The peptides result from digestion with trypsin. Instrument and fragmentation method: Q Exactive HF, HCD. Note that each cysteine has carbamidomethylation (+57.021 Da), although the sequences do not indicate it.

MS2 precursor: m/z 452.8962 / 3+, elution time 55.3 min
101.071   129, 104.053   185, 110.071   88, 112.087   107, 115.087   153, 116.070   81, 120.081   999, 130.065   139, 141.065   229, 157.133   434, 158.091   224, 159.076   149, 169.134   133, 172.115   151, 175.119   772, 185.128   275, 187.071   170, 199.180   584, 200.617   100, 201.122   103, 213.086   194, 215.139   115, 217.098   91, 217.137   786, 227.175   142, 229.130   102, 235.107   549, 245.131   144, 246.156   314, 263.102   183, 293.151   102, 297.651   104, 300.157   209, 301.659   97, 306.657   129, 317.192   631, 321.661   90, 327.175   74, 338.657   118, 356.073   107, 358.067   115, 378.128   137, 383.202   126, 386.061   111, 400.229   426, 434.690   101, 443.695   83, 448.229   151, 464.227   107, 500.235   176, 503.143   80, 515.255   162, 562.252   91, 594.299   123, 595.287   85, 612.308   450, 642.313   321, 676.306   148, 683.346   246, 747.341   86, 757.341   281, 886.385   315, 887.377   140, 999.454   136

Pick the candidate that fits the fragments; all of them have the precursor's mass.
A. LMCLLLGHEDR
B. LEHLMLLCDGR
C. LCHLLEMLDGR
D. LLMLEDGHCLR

Candidate D.

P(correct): 99%
Assigned peaks:
ion	m/z
immonium M	104.053
immonium H	110.071
immonium R-NH3	112.087
y1-NH3	158.091
y1	175.119
a2	199.180
b2	227.175
y4++	293.151
y5++	321.661
y7-H2O++	434.690
y7++	443.695
y3	448.229
y8++	500.235
y5	642.313
y6	757.341
y7	886.385
y8	999.454